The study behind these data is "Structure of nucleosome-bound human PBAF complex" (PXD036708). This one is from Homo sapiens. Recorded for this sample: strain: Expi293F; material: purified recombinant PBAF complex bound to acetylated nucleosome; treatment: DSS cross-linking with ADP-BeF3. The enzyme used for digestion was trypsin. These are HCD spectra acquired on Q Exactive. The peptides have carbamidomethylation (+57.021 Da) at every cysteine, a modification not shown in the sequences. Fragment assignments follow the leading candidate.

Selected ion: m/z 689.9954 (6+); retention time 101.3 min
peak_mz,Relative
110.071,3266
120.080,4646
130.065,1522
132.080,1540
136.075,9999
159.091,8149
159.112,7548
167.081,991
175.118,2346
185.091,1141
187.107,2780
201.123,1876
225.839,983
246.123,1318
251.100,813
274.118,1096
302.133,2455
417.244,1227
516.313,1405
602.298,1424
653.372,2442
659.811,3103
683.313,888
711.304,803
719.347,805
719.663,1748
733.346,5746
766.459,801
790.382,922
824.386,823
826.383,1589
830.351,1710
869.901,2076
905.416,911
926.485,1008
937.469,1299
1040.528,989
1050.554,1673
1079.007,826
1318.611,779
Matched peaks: y1 +R at 175.118; y3 +IE at 417.244; y4 +V at 516.313; y5 +H at 653.372; y6 +I at 766.459; y7 +C at 926.485; y8 +N at 1040.528; y9 2+ +Y at 602.298; y10 +D at 1318.611; y10 2+ at 659.811; y11 2+ +F at 733.346; y12 2+ +W at 826.383; y13 2+ +S at 869.901; y14 2+ +A at 905.416; y17 3+ +PSY at 719.663; b2 +SV at 187.107; b3 +D at 302.133; b8 at 830.351; a2 at 159.112; internal-PS-H2O at 167.081; internal-PS at 185.091; internal-VT at 201.123; internal-SW-CO at 246.123; internal-SY at 251.100; internal-SW at 274.118; imm. H at 110.071; imm. F at 120.080; imm. Y at 136.075; imm. W at 159.091
Ranked matches:
* SVDLGEDNVTEQTNHIIIPSYASWFDYNCIHVIER (confidence 99%)
Modified residues: only the fixed ones; Theoretical neutral mass: 4133.9429 Da; Error: -3.4 ppm; Matched intensity: 86%; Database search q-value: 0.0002; From protein: SWI/SNF complex subunit SMARCC1 (SMARCC1, Q92922); Organism: Homo sapiens; Order not shown by the fragments: S1-V2, L4-N8, V9-I18, P19-Y21, I33-E34